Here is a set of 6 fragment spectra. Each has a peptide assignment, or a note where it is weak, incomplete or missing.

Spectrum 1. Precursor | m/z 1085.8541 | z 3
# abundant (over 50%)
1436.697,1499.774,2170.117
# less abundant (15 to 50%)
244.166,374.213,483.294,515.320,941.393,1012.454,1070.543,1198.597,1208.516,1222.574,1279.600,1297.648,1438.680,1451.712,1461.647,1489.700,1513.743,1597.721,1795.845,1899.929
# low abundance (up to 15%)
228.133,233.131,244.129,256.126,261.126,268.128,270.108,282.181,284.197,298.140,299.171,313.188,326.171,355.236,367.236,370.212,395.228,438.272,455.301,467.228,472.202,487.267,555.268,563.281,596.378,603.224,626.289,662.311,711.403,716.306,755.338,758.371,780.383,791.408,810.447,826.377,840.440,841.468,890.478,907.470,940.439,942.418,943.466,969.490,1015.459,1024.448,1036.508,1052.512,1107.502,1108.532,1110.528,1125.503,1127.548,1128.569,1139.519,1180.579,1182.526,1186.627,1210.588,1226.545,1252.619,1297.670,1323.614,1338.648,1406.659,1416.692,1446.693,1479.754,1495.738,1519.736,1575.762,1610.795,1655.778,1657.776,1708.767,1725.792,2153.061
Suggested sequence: LAQGLLDEETGAVTDPLAPDRDAAEADTTTAAG
Probability correct: 0.99
Calculated mass: 3254.5426 Da; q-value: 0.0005; Neutral mass: 3254.540 Da
Peak assignments:
1461.647 → y15
313.188 → b3
370.212 → b4
483.294 → b5
596.378 → b6
711.403 → b7
840.440 → b8
969.490 → b9
1070.543 → b10
1127.548 → b11
1198.597 → b12
1297.670 → b13
1513.743 → b15
1610.795 → b16
1210.588 → b24(2+)
1519.736 → b30(2+)
1725.792 → y18-17
1110.528 → b11-17
1180.579 → b12-18
1495.738 → b15-18
455.301 → a5
228.133 → internal GAV
244.129 → internal TAA
282.181 → internal PLA
284.197 → internal GLL
299.171 → internal QGL
326.171 → internal DPL
626.289 → internal PDRDAA

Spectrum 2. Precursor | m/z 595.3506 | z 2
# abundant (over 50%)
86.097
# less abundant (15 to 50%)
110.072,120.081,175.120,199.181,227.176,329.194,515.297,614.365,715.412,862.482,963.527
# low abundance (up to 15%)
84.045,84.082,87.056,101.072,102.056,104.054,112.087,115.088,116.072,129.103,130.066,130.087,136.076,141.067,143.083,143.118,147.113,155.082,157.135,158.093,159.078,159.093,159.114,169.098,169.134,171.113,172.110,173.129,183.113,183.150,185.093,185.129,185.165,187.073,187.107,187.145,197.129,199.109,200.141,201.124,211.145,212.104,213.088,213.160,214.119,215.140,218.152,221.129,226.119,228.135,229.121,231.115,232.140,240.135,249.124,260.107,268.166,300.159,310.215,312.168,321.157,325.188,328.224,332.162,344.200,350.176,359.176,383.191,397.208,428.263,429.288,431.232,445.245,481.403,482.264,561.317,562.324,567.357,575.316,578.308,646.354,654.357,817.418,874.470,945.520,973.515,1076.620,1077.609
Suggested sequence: ILTFTVSVPGR
Probability correct: 0.99
Calculated mass: 1188.6867 Da; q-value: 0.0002; Neutral mass: 1188.687 Da
Peak assignments:
175.120 → y1
232.140 → y2
329.194 → y3
428.263 → y4
515.297 → y5
614.365 → y6
715.412 → y7
862.482 → y8
963.527 → y9
482.264 → y9(2+)
1076.620 → y10
227.176 → b2
328.224 → b3
158.093 → y1-17
312.168 → y3-17
945.520 → y9-18
310.215 → b3-18
199.181 → a2
155.082 → internal PG
159.114 → internal VS-28
169.098 → internal VS-18
169.134 → internal VP-28
173.129 → internal TV-28
183.113 → internal TV-18
187.107 → internal VS
187.145 → internal LT-28
197.129 → internal VP
201.124 → internal TV
215.140 → internal LT
221.129 → internal TF-28
231.115 → internal TF-18
249.124 → internal TF
86.097 → imm. L/I
112.087 → imm. R-17
120.081 → imm. F

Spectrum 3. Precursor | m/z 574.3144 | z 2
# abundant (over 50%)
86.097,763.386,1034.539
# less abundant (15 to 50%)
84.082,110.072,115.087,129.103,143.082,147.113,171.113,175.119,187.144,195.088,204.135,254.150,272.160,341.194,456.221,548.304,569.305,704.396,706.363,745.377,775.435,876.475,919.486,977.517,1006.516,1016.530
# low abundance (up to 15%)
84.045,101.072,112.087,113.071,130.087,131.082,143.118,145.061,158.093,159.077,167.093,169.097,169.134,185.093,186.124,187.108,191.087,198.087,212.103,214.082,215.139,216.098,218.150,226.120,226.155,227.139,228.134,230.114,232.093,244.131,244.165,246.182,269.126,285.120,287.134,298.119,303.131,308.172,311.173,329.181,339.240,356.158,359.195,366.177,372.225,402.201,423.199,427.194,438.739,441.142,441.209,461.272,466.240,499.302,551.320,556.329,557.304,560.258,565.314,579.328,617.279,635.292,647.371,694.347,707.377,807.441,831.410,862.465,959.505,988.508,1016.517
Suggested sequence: unknown
Neutral mass: 1146.614 Da

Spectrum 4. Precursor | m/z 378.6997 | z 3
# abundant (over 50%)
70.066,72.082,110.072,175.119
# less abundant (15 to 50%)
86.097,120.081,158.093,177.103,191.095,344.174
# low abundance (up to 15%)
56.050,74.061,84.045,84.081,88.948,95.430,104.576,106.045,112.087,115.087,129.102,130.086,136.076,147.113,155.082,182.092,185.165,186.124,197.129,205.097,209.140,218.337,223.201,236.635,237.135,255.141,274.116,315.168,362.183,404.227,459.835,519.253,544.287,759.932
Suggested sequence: unknown
Neutral mass: 1133.077 Da

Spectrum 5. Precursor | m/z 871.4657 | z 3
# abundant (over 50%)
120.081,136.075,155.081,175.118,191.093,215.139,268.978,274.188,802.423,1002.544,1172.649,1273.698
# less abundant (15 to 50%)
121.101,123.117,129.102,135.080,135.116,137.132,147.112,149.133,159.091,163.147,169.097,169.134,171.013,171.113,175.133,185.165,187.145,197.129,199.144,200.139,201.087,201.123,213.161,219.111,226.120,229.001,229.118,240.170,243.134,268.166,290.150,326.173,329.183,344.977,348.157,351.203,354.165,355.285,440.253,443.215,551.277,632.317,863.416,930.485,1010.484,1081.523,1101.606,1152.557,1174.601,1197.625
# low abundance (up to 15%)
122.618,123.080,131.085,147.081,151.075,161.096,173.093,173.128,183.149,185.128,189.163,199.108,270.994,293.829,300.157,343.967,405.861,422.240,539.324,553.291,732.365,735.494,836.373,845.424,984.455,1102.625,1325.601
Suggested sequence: none found
Neutral mass: 2611.375 Da

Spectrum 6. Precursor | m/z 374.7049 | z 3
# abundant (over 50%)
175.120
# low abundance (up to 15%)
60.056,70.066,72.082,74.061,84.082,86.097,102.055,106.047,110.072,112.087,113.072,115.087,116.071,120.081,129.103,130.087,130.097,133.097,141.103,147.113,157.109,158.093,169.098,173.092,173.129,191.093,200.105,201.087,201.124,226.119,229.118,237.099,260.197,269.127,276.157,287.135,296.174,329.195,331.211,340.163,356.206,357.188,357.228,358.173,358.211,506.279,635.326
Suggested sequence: not identified
Neutral mass: 1121.093 Da

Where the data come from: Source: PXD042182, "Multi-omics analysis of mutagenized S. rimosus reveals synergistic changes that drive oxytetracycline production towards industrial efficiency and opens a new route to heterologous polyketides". The sample under study is from Streptomyces rimosus subsp. rimosus. Proteolysis was carried out with trypsin. Spectra were acquired on Q Exactive HF. Peaks come from MaxQuant's processed lists, in which most multiply charged fragments are given as 1+.